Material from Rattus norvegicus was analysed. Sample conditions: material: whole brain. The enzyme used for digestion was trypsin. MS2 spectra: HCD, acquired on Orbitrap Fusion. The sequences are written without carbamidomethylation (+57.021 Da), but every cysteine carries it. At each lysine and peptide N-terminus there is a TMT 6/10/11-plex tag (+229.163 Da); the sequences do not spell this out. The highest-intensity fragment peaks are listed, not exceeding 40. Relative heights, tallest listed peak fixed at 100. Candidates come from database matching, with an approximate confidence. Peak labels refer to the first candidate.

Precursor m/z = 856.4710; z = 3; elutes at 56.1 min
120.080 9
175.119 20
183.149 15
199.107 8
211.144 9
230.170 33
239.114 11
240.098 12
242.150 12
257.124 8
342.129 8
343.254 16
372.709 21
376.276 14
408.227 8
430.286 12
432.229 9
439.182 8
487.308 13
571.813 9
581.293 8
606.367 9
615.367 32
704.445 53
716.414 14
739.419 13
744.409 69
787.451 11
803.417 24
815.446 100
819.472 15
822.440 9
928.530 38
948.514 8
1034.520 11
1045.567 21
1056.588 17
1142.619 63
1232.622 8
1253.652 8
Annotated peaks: y1 +R 175.119; y6 704.445; y7 +D 819.472; y8 +E 948.514; y9 +P 1045.567; y10 +P 1142.619; y10++ 571.813; b1 +I 343.254; b2 +S 430.286; b3 +G 487.308; b4 +Q 615.367; b5 +E 744.409; b6 +A 815.446; b7 +I 928.530; b8 +Q 1056.588; y11-NH3 1253.652; a5 716.414; a6 787.451; int. IQ 242.150; int. QQ 257.124; int. PED 342.129; int. PPED 439.182; imm. F 120.080; whole tag 230.170
Peptide: ISGQEAIQQLQPPEDGLFLVR, 99%
Calculated monoisotopic mass: 2566.3958 Da
Precursor error: -1.8 ppm
Backbone bonds with an ion: 14 of 20